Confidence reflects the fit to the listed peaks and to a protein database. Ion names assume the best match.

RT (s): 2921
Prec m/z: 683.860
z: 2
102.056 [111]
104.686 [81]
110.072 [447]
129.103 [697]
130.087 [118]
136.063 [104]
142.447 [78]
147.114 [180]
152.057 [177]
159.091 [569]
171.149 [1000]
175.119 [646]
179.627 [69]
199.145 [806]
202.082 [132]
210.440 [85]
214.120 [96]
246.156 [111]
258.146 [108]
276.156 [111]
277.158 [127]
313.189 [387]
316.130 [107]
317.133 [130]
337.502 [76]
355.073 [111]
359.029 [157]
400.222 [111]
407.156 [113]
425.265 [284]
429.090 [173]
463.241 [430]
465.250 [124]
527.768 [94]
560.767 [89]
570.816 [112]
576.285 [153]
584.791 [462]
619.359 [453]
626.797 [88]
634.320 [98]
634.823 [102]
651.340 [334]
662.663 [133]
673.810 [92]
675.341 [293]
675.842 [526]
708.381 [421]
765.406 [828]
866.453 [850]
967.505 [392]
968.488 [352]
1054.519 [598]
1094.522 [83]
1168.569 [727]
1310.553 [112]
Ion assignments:
m/z 175.119: y1+
m/z 425.265: y3+
m/z 708.381: y6+
m/z 765.406: y7+
m/z 866.453: y8+
m/z 967.505: y9+
m/z 1054.519: y10+
m/z 527.768: y10++
m/z 1168.569: y11+
m/z 584.791: y11++
m/z 634.320: y12++
m/z 199.145: b2+
m/z 313.189: b3+
m/z 400.222: b4+
m/z 576.285: y11-NH3++
m/z 171.149: a2+
m/z 675.341: prec-NH3++
m/z 202.082: internal NS
m/z 214.120: internal VN
m/z 102.056: imm E
m/z 110.072: imm H
m/z 634.823: y12++ iso1
Plausible peptides:
- VVNSTTGPGEHLR | 99%
Chemical formula: C57H95N19O20
Calculated mass: 1365.7001 Da
Share of listed intensity explained: 59%
Bonds covered: 9 of 12
Protein: Thrombospondin-1 (THBS1, P07996)
Organism: Homo sapiens
Measured neutral mass: 1365.705 Da

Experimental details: Sampled organism(s): Homo sapiens. Sample details: material: cells; extract: HLA class I bound peptides (immunoprecipitation); fraction: SCX fraction 2. How were the ions fragmented? By HCD.